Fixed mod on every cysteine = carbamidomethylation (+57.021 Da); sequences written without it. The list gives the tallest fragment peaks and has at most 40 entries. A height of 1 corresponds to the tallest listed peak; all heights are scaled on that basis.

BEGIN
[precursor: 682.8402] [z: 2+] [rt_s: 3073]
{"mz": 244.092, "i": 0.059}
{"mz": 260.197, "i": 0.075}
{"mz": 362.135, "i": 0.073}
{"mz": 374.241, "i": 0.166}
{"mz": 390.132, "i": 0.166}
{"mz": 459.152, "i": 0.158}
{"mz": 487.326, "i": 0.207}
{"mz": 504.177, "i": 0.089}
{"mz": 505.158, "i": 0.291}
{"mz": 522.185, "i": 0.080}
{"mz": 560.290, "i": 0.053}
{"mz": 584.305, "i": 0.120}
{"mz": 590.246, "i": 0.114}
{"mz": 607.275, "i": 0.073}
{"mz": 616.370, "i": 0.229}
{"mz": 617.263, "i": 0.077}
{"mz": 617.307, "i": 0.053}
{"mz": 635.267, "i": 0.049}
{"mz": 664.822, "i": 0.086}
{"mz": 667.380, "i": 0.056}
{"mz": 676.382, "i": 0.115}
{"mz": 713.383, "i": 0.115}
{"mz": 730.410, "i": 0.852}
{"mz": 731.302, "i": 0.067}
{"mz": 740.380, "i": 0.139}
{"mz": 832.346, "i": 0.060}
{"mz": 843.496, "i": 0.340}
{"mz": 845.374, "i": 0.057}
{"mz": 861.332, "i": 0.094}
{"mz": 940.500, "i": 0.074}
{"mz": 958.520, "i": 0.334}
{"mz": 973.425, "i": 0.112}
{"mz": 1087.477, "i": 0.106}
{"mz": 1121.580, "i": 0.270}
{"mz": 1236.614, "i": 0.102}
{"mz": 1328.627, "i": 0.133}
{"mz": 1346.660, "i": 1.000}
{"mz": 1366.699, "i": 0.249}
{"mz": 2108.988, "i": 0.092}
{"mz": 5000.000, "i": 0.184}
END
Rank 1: QDYDINELNIK 0.99
Modifications: none
Formula: C59H93N15O22
Calculated monoisotopic mass: 1363.6620 Da
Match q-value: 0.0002
Peak identities:
* 730.410 = y6
* 843.496 = y7
* 958.520 = y8
* 505.158 = b4-17
* 1121.580 = y9
* 616.370 = y5
* 487.326 = y4
* 374.241 = y3
* 390.132 = b3-17
* 713.383 = y6-17
* 973.425 = b8-18
* 1087.477 = b9-18
* 1236.614 = y10
* 861.332 = b7-17
* 504.177 = b4-18
* 522.185 = b4
* 617.263 = b5-18
* 260.197 = y2
* 607.275 = a5
* 731.302 = b6-18
* 244.092 = b2
* 635.267 = b5

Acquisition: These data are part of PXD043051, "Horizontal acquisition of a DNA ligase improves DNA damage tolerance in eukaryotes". Organism(s): Adineta vaga. Sample details: material: whole animal soluble protein extract. Protease for the digest: trypsin. Acquisition instrument: timsTOF Pro.